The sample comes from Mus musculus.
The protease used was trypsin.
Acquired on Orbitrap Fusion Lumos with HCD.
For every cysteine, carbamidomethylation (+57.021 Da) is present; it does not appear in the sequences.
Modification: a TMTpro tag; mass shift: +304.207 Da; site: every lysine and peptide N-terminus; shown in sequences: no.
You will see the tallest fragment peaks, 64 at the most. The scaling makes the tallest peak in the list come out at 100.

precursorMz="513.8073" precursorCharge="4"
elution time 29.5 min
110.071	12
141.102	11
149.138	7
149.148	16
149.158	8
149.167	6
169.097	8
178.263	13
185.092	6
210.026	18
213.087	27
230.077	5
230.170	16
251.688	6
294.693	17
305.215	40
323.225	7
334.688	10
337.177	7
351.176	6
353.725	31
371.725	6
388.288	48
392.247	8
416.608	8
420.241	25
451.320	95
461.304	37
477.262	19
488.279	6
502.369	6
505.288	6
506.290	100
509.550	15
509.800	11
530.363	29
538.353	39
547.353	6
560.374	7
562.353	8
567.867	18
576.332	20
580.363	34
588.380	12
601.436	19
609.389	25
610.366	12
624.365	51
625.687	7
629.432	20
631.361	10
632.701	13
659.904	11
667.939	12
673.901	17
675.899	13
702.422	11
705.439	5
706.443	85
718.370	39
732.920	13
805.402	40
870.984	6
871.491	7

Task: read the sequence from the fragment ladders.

In neutral form, the 4+ precursor at m/z 513.8073 has a mass of 2051.200 Da.

y ions in order from the C-terminus, measured from water plus a proton (19.018):
y1 451.320: +432.302 = K(+304.21)
y2 588.380: +137.060 = H
y3 702.422: +114.042 = N
Delta (MH+ - last y): 1349.79 = residues left unassigned

Beginning at a proton (1.007), read the b ions from the N-terminus:
b1 420.241: +419.234 = maybe D, after taking off the terminal +304.21
b2 477.262: +57.021 = G
b3 576.332: +99.070 = V
b5 805.402: +229.070 = possibly D + N (order not shown)

Given the precursor mass, the b ion at 805.402 and the y ion at 702.422 break bonds that are 545.39 apart: possibly K(+304.21) + L/I (order not shown)

Combined: {419.234}GV{229.070}{545.39}NHK. These steps give only the mass of each gap.

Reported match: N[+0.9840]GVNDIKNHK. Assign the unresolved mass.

[+304.2071]-N[+0.9840] weighs 419.234, for the gap of 419.234.
ND weighs 229.070, for the gap of 229.070.
IK[+304.2071] weighs 545.386, for the gap of 545.39.
Peptide mass: 2051.195 Da (calculated).

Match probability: 99%
Fragment ions:
y1 451.32
b5 805.40
whole tag 305.22
b1 420.24
b3 576.33
b2 477.26
y4 2+ 567.87
y2 2+ 294.69
p-NH3 4+ 509.55
b8 2+ 732.92
b7 2+ 675.90
immonium H 110.07
y2 588.38
p-NH3 4+ isotope 509.80
y3 702.42
y5 3+ 416.61
a1 392.25